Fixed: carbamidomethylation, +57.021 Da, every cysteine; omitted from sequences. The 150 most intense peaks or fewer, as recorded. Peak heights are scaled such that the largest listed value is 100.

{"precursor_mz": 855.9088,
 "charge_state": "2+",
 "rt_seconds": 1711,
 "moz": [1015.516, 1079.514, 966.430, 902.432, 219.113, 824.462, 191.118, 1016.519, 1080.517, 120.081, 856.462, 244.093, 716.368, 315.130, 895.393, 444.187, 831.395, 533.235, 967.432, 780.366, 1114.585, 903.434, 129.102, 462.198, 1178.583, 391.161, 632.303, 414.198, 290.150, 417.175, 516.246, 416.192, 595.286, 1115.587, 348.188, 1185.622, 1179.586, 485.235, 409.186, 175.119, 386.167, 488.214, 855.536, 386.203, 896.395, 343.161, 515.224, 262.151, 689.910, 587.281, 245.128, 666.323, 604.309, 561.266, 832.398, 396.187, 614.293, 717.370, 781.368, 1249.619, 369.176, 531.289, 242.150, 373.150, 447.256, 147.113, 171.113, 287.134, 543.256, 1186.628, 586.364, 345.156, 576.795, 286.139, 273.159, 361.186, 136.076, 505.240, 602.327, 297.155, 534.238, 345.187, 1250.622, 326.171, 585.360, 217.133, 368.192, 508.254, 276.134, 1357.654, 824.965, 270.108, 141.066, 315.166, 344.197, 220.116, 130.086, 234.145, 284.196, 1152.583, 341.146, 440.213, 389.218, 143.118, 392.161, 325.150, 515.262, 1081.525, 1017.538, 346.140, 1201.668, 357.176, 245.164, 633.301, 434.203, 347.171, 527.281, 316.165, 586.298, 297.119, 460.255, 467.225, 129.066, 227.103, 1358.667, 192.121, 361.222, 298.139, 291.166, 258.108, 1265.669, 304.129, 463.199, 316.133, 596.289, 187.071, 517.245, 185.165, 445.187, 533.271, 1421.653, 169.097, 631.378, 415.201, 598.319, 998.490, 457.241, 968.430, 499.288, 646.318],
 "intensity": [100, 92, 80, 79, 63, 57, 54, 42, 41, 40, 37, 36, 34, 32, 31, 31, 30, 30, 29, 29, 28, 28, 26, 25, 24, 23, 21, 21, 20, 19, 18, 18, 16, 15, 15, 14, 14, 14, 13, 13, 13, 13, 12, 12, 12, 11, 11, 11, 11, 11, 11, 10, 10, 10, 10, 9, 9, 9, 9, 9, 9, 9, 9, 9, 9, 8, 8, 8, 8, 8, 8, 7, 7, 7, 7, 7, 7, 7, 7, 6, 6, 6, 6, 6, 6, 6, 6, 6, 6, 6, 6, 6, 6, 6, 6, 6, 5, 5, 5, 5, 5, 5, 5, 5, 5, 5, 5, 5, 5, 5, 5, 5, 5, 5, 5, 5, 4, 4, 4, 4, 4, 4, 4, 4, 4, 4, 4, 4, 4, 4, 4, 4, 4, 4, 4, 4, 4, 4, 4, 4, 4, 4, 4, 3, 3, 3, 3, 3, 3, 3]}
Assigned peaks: 175.12 [y1+ +R], 262.15 [y2+ +S], 409.19 [y3+ +M[Oxidation]], 508.25 [y4+ +V], 595.29 [y5+ +S], 666.32 [y6+ +A], 780.37 [y7+ +N], 895.39 [y8+ +D], 966.43 [y9+ +A], 1079.51 [y10+ +I], 1178.58 [y11+ +V], 1249.62 [y12+ +A], 219.11 [b2+ +AF], 290.15 [b3+ +A], 347.17 [b4+ +G], 462.20 [b5+ +D], 533.24 [b6+ +A], 632.30 [b7+ +V], 345.19 [y3-CH4SO+], 531.29 [y5-CH4SO+], 602.33 [y6-CH4SO+], 716.37 [y7-CH4SO+], 831.40 [y8-CH4SO+], 902.43 [y9-CH4SO+], 1015.52 [y10-CH4SO+], 1114.59 [y11-CH4SO+], 1185.62 [y12-CH4SO+], 444.19 [b5-H2O+], 515.22 [b6-H2O+], 614.29 [b7-H2O+], 191.12 [a2+], 434.20 [a5+], 505.24 [a6+], 604.31 [a7+], 129.07 [internal AG], 143.12 [internal AV-CO], 171.11 [internal AV], 187.07 [internal DA], 244.09 [internal AGD], 276.13 [internal FAG], 284.20 [internal AVI], 286.14 [internal DAV], 315.13 [internal AGDA], 343.16 [internal GDAV], 391.16 [internal FAGD], 414.20 [internal IADN], 120.08 [immonium F], 192.12 [a2+ 13C], 220.12 [b2+ 13C], 316.13 [internal AGDA 13C], 392.16 [internal FAGD 13C], 415.20 [internal IADN 13C], 445.19 [b5-H2O+ 13C], 463.20 [b5+ 13C], 534.24 [b6+ 13C], 596.29 [y5+ 13C], 633.30 [b7+ 13C], 717.37 [y7-CH4SO+ 13C], 781.37 [y7+ 13C], 832.40 [y8-CH4SO+ 13C], 896.40 [y8+ 13C], 903.43 [y9-CH4SO+ 13C], 967.43 [y9+ 13C], 968.43 [y9+ 13C2], 1016.52 [y10-CH4SO+ 13C], 1080.52 [y10+ 13C], 1081.53 [y10+ 13C2], 1115.59 [y11-CH4SO+ 13C], 1179.59 [y11+ 13C], 1186.63 [y12-CH4SO+ 13C], 1250.62 [y12+ 13C]
What it could be:
  AFAGDAVIADNASVM[Oxidation]SR, probability 0.99
Mods: oxidation on M15 | Chemical formula: C71H115N21O26S | Calculated mass: 1709.8043 Da | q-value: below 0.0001 | Organism: Aliivibrio salmonicida | Observed mass: 1709.803 Da | Residues whose order the peaks leave open: A1-F2
Probable co-eluting peptide: AM[Oxidation]DNPARPLVAIVGGSK, 2+, precursor 856.46. Ions: 147.11 [y1+], 234.15 [y2+], 291.17 [y3+], 348.19 [y4+], 447.26 [y5+], 631.38 [y7+], 1152.58 [b11+], 1265.67 [b12+]

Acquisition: Origin (species): Aliivibrio salmonicida LFI1238. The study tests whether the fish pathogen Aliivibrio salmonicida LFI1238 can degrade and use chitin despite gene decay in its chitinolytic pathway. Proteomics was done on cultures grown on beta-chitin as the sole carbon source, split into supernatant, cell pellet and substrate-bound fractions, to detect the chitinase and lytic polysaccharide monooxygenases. Experimental condition: strain: LFI1238; medium: minimal medium with 1% beta-chitin as sole carbon source; time: mid-exponential phase. Digested with trypsin. How were the spectra acquired? On Q Exactive, using HCD.